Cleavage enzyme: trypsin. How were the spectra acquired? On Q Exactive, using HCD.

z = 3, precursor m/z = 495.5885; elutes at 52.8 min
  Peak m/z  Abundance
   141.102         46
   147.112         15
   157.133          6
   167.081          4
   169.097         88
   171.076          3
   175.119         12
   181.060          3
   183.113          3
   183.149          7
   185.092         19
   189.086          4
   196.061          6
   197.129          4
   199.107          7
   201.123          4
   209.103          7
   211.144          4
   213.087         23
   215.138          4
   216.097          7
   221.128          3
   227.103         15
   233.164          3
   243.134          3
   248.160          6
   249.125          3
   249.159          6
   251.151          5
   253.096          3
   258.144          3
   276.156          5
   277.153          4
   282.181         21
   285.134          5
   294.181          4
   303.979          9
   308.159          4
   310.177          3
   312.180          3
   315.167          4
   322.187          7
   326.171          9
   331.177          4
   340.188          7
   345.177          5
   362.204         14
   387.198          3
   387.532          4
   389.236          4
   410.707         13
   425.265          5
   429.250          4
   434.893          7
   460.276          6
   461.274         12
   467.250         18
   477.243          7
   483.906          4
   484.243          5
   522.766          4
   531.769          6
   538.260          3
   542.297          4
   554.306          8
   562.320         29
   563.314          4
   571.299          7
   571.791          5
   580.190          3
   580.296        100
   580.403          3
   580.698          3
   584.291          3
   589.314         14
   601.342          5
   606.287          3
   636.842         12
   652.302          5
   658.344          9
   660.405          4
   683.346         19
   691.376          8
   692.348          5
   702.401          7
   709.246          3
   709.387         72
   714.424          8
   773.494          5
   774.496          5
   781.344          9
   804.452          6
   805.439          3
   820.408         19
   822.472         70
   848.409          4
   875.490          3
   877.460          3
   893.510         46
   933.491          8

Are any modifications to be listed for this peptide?
The answer is no.

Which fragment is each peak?
175.119 is y1+ | 312.180 is y2+ | 425.265 is y3+ | 554.306 is y4+ | 683.346 is y5+ | 820.408 is y6+ | 410.707 is y6++ | 933.491 is y7+ | 467.250 is y7++ | 531.769 is y8++ | 580.296 is y9++ | 387.198 is y9+++ | 636.842 is y10++ | 213.087 is b2+ | 326.171 is b3+ | 522.766 is y8-H2O++ | 308.159 is b3-H2O+ | 185.092 is a2+ | 340.188 is internal LPE | 477.243 is internal PELH | 606.287 is internal PELHE | 387.532 is y9+++ iso1

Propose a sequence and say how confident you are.
DPLPELHEELHR
ID confidence: 0.99